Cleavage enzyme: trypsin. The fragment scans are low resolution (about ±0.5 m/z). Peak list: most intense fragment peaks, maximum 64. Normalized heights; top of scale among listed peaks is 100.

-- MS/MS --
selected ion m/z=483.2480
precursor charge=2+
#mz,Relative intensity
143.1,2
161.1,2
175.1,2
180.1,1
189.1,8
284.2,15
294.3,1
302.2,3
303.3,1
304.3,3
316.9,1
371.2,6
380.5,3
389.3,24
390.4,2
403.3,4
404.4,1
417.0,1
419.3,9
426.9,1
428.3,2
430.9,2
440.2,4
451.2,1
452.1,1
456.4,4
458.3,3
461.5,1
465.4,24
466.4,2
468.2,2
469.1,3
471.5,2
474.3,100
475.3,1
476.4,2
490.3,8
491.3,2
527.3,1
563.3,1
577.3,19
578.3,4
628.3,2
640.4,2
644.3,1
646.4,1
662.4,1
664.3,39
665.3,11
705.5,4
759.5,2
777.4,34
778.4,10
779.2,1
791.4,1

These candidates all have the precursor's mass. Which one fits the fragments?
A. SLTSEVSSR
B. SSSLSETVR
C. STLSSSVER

Candidate C. Matched ions (b and y): 7 for A, 3 for B and 15 for C.

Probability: 0.99
Annotated peaks: 161.1 [a2] | 189.1 [b2] | 284.2 [b3-H2O] | 302.2 [b3] | 304.3 [y2] | 371.2 [b4-H2O] | 389.3 [y7(2+) or b4] | 403.3 [y3] | 404.4 [y3 13C] | 458.3 [b5-H2O] | 474.3 [precursor-H2O(2+)] | 490.3 [y4] | 491.3 [y4 13C] | 577.3 [y5] | 578.3 [y5 13C] | 664.3 [y6] | 665.3 [y6 13C] | 777.4 [y7] | 778.4 [y7 13C]